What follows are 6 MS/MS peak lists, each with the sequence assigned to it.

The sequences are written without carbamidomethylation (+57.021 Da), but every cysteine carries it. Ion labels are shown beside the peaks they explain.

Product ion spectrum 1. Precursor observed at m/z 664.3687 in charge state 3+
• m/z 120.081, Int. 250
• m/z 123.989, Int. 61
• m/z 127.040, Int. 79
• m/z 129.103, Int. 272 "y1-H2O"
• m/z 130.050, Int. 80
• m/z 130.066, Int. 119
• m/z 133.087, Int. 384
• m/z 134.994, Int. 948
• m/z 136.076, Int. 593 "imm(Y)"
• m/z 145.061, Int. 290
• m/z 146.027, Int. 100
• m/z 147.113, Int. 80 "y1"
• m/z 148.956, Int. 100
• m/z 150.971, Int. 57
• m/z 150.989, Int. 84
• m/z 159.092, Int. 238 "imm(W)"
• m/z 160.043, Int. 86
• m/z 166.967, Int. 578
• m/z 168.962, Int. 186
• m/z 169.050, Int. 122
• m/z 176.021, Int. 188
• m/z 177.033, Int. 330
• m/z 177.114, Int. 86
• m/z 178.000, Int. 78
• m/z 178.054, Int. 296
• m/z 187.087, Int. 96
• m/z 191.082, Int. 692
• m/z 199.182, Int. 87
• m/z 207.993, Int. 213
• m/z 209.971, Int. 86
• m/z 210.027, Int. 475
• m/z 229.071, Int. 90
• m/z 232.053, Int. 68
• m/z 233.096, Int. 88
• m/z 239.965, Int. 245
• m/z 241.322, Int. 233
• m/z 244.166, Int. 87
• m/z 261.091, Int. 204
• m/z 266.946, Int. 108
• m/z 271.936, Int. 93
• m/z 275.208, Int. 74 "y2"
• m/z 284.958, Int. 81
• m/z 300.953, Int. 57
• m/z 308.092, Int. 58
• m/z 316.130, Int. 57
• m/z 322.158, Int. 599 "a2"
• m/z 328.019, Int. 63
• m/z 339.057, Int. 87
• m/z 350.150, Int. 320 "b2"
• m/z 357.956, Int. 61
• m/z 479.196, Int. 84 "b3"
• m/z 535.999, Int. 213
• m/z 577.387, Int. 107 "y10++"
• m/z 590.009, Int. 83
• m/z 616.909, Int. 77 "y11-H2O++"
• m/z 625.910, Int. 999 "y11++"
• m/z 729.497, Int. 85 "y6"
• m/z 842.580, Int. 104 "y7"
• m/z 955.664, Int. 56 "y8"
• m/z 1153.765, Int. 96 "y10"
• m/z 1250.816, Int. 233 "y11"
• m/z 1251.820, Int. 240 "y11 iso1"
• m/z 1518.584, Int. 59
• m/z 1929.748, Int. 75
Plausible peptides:
1) YWEMMPPTILIDLLKK | 0.99

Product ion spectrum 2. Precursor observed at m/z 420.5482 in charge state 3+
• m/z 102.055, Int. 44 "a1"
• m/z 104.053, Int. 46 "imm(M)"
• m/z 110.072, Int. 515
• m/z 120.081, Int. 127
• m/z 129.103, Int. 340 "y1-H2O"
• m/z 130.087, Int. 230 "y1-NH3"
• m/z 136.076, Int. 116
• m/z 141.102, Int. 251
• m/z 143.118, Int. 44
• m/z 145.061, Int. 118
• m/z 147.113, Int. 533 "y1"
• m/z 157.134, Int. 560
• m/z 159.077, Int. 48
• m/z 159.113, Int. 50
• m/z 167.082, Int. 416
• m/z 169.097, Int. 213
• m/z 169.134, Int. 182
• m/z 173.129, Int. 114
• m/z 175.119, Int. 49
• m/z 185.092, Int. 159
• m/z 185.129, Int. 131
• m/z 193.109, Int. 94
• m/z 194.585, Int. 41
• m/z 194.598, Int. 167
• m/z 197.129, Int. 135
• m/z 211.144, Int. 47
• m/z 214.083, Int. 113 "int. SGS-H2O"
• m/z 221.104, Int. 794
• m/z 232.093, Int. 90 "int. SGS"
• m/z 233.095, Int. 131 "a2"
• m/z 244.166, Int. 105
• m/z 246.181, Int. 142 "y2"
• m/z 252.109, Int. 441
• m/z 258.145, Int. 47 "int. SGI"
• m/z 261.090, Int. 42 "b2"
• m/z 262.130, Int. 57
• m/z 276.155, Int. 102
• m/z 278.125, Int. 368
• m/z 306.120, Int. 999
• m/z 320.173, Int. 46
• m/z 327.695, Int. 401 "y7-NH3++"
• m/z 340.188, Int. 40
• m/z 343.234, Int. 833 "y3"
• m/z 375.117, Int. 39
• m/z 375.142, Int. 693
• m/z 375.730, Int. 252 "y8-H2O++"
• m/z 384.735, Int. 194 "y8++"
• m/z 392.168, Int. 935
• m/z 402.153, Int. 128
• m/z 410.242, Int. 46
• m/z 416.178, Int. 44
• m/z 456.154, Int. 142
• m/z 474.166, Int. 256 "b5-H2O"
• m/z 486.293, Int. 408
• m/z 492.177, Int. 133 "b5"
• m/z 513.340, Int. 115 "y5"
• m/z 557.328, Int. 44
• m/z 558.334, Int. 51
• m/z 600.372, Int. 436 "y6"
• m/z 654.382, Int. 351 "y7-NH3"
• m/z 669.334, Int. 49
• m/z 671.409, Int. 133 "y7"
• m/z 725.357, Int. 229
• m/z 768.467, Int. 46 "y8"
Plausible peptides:
1) EMSGSPASGIPVK | 0.99

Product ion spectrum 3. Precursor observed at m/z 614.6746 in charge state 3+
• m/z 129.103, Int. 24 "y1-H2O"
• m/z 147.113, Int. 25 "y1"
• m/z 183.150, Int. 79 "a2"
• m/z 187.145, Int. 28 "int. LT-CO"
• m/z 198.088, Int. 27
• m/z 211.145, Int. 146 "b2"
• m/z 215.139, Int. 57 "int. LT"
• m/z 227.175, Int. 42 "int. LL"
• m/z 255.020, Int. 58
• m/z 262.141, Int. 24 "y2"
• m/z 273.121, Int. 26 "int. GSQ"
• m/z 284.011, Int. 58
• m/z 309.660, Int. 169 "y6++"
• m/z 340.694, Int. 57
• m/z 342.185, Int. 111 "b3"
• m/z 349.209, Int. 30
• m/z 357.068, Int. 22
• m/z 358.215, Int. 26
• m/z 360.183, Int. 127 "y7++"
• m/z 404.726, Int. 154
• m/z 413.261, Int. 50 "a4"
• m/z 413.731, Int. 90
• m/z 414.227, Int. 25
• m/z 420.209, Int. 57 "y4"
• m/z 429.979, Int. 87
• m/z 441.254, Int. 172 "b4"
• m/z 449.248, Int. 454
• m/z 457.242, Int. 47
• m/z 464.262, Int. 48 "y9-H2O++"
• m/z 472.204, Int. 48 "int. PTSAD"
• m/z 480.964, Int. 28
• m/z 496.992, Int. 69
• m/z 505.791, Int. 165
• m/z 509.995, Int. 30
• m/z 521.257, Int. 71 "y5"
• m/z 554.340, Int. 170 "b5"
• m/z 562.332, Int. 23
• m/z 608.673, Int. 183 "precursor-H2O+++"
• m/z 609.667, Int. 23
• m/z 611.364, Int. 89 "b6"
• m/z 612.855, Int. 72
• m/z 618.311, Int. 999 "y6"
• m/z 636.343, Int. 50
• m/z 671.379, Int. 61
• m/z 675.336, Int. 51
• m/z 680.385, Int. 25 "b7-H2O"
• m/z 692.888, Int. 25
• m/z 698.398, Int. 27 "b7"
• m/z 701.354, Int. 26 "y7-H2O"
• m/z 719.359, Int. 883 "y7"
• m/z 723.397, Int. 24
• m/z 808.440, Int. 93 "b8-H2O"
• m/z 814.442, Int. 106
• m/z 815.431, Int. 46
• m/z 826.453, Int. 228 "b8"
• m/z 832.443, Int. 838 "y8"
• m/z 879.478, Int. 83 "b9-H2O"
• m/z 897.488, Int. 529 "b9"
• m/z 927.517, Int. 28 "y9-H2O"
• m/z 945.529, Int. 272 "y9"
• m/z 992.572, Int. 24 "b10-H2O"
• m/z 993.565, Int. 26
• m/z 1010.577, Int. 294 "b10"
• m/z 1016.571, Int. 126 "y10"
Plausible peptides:
1) PLMVLGSQALLTPTSADK | 0.99

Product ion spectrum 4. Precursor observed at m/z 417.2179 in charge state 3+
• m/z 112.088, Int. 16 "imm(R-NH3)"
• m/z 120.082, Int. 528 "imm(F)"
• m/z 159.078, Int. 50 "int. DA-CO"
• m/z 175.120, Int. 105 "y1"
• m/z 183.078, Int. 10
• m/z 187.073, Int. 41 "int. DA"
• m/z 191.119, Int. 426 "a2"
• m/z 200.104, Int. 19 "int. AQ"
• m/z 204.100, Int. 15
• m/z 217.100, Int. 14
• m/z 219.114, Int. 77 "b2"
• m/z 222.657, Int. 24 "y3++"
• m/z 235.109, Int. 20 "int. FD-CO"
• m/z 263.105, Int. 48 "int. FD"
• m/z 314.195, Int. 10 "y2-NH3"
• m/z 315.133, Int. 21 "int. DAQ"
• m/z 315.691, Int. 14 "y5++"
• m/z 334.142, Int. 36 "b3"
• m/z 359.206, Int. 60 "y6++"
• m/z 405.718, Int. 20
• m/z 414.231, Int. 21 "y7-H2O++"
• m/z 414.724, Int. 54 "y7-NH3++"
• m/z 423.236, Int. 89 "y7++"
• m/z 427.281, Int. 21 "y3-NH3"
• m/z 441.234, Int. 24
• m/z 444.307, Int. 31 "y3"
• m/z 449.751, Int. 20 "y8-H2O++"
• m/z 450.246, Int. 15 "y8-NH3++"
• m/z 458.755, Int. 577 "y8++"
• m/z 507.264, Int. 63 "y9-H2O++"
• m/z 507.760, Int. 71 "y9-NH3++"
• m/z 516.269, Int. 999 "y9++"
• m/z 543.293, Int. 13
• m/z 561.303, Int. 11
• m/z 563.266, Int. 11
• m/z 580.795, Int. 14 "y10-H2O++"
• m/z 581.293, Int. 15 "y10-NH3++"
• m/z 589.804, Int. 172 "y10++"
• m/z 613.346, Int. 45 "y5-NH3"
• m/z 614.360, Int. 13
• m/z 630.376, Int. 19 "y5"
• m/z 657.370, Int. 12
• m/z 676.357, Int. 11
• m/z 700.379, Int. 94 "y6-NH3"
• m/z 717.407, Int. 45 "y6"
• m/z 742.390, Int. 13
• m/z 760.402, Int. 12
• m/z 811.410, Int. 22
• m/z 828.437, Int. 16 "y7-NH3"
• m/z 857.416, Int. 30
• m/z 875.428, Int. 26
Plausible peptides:
1) AFDAQSGELRR | 0.99

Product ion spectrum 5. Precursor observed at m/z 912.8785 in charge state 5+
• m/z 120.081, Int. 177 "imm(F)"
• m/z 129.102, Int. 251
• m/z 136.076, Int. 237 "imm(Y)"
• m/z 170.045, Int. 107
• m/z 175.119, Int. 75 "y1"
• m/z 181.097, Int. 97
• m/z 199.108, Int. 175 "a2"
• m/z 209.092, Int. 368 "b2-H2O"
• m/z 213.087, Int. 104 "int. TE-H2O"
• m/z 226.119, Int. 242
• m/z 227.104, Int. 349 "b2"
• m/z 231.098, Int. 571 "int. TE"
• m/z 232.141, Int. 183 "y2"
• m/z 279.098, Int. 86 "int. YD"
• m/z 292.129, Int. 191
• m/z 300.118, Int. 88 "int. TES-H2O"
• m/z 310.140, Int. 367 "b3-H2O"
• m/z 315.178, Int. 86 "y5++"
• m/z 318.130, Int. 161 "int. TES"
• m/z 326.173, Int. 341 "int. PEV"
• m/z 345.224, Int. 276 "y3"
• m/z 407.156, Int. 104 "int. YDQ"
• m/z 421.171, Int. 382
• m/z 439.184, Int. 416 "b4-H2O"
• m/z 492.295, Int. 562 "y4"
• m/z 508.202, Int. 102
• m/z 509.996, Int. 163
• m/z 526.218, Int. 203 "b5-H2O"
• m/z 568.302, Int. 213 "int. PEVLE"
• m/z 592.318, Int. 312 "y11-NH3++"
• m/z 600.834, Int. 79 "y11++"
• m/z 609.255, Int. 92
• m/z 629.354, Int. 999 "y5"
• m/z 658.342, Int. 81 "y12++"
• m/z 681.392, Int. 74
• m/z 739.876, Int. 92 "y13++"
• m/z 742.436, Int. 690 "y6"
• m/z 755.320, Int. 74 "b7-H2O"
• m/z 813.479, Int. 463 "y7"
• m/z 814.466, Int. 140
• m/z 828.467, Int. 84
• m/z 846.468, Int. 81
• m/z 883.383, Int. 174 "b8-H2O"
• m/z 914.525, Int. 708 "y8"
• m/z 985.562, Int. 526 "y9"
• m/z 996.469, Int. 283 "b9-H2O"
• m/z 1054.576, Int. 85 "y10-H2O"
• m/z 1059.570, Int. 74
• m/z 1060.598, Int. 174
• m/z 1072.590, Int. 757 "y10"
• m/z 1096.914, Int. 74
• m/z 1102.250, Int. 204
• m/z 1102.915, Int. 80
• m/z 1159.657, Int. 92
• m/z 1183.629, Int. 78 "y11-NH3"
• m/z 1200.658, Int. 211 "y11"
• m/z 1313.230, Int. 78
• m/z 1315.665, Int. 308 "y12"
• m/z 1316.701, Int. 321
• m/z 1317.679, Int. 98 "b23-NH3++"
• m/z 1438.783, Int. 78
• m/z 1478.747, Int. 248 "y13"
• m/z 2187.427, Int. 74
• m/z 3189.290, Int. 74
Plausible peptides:
1) EPTESTQQLNKPEVLEVTLNRPFLFAVYDQSATALHFLGR isolated at M+1 | 0.90

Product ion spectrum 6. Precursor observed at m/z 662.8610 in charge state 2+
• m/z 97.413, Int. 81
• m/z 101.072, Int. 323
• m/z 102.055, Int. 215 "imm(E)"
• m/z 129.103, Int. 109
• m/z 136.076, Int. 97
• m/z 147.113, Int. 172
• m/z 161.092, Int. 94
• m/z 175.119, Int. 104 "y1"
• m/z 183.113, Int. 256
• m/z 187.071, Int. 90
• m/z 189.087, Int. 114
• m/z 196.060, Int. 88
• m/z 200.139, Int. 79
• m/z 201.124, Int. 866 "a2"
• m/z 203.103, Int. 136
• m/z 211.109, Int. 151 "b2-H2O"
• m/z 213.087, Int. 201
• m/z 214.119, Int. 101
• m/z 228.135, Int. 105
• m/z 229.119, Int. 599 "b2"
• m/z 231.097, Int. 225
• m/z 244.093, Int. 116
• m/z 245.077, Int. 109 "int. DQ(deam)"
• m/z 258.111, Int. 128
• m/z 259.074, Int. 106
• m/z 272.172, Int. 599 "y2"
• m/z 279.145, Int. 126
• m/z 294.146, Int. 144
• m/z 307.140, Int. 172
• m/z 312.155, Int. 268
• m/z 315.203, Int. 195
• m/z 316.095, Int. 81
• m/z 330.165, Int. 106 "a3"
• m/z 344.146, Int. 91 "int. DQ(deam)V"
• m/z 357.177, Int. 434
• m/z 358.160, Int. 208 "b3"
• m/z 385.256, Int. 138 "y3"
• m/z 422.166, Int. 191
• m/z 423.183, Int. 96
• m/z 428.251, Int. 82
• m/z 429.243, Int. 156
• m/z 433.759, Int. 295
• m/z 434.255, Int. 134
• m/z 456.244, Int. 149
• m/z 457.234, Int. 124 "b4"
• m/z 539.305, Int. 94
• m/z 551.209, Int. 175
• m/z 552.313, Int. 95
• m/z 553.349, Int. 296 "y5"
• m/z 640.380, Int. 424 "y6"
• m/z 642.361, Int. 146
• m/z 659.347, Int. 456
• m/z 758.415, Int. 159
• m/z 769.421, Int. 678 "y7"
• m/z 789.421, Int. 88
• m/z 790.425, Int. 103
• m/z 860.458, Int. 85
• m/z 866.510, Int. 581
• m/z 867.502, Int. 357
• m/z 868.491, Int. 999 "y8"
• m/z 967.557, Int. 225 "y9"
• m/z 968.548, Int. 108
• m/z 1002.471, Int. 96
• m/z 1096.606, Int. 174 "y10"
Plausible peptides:
1) LDQ(deam)VVESPAIPR | 0.90
2) LDQVVESPAIPR isolated at M+1 | 0.05

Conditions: Source species: Homo sapiens. Proteolysis was carried out with trypsin. Precursor fragmentation: HCD.